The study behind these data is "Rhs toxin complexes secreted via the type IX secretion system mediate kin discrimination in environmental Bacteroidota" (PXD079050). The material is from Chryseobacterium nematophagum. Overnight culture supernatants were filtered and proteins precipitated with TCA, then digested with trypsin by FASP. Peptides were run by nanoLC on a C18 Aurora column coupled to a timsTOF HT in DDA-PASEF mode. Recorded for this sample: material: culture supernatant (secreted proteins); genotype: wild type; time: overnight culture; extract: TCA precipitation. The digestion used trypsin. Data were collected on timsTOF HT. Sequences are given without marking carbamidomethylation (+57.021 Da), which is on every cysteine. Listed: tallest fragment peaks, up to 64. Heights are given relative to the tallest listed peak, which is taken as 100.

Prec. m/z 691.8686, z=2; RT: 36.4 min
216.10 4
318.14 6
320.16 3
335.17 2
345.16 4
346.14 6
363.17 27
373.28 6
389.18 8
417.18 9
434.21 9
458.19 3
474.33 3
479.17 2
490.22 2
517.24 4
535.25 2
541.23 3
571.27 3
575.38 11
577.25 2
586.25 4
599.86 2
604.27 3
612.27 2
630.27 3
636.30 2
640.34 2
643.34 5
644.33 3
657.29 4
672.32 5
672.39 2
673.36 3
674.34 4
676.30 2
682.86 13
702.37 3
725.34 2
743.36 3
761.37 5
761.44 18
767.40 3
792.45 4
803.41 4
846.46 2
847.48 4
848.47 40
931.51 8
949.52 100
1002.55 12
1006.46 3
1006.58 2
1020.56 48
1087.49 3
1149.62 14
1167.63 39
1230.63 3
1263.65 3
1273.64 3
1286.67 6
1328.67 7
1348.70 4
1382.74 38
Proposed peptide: TNFATSAN(+0.98)TTLLK (probable, 95%)
Formula: C60H99N15O22; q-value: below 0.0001; Protein: T9SS C-terminal target domain-containing protein (D1632_04965, A0A3M7LFJ5); Location: 82-94; Protein's organism: Chryseobacterium nematophagum; Neutral mass: 1381.723 Da
Marked peaks: 373.28 y3, 474.33 y4, 575.38 y5, 761.44 y7, 848.47 y8, 949.52 y9, 1020.56 y10, 1167.63 y11, 216.10 b2, 363.17 b3, 434.21 b4, 535.25 b5, 672.39 y6-H2O, 931.51 y9-H2O, 1002.55 y10-H2O, 1149.62 y11-H2O, 1263.65 y12-H2O, 345.16 b3-H2O, 346.14 b3-NH3, 417.18 b4-NH3, 517.24 b5-H2O, 676.30 b7-NH3, 335.17 a3, 682.86 precursor-H2O²⁺, 320.16 int(FAT)